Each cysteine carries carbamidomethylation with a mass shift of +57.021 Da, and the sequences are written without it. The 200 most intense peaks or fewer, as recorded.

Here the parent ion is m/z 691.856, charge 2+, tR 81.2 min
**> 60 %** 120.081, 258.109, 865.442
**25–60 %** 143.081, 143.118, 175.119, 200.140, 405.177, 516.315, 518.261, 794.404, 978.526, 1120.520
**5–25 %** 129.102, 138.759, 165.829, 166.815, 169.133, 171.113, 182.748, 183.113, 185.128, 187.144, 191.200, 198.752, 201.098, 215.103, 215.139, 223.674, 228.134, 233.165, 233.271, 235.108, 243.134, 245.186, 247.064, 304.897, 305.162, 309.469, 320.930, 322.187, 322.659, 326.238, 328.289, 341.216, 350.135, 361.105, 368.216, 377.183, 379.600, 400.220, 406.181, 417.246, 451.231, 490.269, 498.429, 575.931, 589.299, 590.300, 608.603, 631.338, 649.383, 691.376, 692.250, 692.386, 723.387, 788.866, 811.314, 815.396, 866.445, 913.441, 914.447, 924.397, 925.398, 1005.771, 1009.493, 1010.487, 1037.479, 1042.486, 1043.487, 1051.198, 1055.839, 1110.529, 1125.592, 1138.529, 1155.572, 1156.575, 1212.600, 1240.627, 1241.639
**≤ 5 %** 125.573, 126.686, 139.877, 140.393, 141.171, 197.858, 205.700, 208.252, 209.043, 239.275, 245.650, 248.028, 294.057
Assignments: 120.081 = immonium F; 143.081 = b1; 175.119 = y1; 185.128 = internal IA; 215.103 = internal DV; 215.139 = internal LE-CO; 235.108 = internal AY; 243.134 = internal LE; 258.109 = b2; 350.135 = internal AYD; 377.183 = a3; 400.220 = y3-NH3; 405.177 = b3; 406.181 = b3 M+1; 417.246 = y3; 490.269 = a4; 516.315 = y4; 518.261 = b4; 589.299 = b5; 590.300 = b5 M+1; 631.338 = y5; 794.404 = y6; 865.442 = y7; 866.445 = y7 M+1; 978.526 = y8; 1125.592 = y9; 1240.627 = y10; 1241.639 = y10 M+1
Candidate: [+43.0058]-VDFIAYDVLER
Match probability: 99%
Elemental formula: C63H95N15O20
Calculated monoisotopic mass: 1381.6878 Da
Intensity explained: 52%
Backbone bonds with an ion: 9 of 10
Species: Homo sapiens
Observed mass: 1381.697 Da
Residues whose order the peaks leave open: L9-E10

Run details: The sample was taken from Homo sapiens. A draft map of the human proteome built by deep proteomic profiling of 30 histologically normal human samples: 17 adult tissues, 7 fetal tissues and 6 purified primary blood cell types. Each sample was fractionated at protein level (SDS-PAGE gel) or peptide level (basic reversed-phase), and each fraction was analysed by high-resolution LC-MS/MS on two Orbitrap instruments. Recorded for this sample: clinical group: histologically normal; time: adult; material: esophagus; extract: basic reversed-phase peptide fractionation; method: basic reversed-phase fractionation, LTQ Orbitrap Elite; fraction: 12. Fragmentation: HCD.